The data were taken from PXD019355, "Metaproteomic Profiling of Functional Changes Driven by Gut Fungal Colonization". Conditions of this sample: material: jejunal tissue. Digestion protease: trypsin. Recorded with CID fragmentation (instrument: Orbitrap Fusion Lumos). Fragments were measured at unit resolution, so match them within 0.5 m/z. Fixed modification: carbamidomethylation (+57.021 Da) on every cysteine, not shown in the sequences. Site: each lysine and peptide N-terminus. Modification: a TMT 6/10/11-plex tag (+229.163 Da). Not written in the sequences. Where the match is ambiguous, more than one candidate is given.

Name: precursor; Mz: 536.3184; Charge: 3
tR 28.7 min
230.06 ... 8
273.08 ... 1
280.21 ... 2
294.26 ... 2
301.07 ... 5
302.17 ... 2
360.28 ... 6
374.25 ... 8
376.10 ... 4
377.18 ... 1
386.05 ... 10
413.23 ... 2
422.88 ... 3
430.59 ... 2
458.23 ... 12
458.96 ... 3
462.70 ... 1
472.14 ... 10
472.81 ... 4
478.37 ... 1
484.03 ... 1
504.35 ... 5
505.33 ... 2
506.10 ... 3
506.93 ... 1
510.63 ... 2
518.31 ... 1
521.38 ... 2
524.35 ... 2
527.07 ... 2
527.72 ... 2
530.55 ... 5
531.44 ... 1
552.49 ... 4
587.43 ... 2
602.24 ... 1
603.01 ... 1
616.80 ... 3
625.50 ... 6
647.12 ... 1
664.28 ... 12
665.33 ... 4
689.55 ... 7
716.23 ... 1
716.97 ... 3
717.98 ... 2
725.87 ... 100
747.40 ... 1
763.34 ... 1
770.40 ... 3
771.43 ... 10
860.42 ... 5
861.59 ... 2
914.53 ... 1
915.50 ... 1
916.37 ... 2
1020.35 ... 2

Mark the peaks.
y1: 376.10
y2: 504.35
y3: 664.28
y5: 860.42
b1: 587.43
b1^2: 294.26
b3^2: 422.88
b4^2: 472.14
b5^2: 552.49
y1 iso1: 377.18
y2 iso1: 505.33
y3 iso1: 665.33
y5 iso1: 861.59

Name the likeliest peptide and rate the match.
* KCPVCQK [0.99]

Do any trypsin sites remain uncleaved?
Yes: after K1 (1 in all).